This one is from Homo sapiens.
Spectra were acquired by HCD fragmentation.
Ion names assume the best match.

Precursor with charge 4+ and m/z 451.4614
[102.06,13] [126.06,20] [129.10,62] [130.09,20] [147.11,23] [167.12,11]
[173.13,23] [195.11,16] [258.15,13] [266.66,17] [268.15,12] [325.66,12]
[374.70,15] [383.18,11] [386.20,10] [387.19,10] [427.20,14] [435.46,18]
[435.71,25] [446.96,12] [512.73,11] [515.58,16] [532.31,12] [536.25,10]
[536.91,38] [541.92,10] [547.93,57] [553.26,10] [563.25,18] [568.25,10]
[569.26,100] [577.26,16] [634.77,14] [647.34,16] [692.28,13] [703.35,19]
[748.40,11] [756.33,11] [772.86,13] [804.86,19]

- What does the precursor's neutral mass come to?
  1801.816 Da, from (m/z − 1.00728) × 4.

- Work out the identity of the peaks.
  {"147.11": "y1 +K", "532.31": "y4 +KQE", "266.66": "y4(2+)", "647.34": "y5 +D", "374.70": "y6(2+) +T", "512.73": "y8(2+) +M(+15.99)E", "577.26": "y9(2+) +E", "634.77": "y10(2+) +D", "692.28": "y11(2+) +D", "756.33": "y12(2+) +K", "804.86": "y13(2+) +P", "536.91": "y13(3+)", "569.26": "y14(3+) +P", "427.20": "y14(4+)", "195.11": "b2 +PP", "268.15": "b5(2+) +PKD", "325.66": "b6(2+) +D", "129.10": "y1-H2O", "130.09": "y1-NH3", "258.15": "y2-H2O", "386.20": "y3-H2O", "387.19": "y3-NH3", "568.25": "y9-H2O(2+)", "772.86": "y13-CH4SO(2+)", "167.12": "a2", "435.46": "prec-CH4SO(4+)", "446.96": "prec-H2O(4+)", "553.26": "int PPKDD", "102.06": "imm E", "435.71": "prec-CH4SO(4+)+i"}

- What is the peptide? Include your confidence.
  {"PPPKDDEM(+15.99)ETDKQEK": 0.99}